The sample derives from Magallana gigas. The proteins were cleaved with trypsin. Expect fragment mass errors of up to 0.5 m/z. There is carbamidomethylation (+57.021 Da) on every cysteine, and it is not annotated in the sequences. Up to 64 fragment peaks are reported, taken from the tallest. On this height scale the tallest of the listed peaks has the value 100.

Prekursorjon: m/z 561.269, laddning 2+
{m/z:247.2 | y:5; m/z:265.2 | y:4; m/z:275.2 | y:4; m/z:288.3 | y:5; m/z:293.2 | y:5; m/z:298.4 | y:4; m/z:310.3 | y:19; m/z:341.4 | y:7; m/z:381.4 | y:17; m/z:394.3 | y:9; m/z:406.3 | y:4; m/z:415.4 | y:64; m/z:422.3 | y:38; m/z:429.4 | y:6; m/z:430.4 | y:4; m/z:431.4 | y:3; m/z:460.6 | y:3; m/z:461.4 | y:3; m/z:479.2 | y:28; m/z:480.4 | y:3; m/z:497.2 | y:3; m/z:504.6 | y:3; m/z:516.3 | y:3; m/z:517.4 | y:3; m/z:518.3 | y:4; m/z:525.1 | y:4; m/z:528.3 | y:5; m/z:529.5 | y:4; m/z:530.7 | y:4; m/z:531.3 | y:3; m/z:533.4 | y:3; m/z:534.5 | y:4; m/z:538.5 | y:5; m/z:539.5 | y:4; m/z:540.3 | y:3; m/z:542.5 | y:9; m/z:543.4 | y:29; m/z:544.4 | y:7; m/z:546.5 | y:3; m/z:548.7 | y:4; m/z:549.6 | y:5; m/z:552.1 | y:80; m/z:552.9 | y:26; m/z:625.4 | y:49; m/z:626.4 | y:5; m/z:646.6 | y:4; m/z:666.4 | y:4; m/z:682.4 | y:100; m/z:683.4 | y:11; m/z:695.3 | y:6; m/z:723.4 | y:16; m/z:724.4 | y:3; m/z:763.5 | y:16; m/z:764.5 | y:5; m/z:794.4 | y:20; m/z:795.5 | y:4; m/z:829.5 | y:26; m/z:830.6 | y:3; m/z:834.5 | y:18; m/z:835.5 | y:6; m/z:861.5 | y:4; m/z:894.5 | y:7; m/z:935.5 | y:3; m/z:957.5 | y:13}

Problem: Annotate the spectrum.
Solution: 310.3: y2 | 381.4: y3 | 528.3: y4 | 625.4: y5 | 682.4: y6 | 829.5: y7 | 415.4: y7++ | 275.2: b2-H2O | 422.3: b3-H2O | 479.2: b4-H2O | 723.4: b6-H2O | 794.4: b7-H2O | 957.5: b8-H2O | 265.2: a2 | 552.1: precursor-H2O++ | 480.4: b4-H2O M+1 | 626.4: y5 M+1 | 683.4: y6 M+1 | 724.4: b6-H2O M+1 | 795.5: b7-H2O M+1 | 830.6: y7 M+1

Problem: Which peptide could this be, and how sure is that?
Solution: EYFGPFAYK (very strong, 99%)

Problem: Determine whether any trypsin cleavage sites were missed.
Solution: Missed sites: 0.

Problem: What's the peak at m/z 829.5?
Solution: Ion y7 is the peak at m/z 829.5: the last 7 residues (FGPFAYK), charge 1+.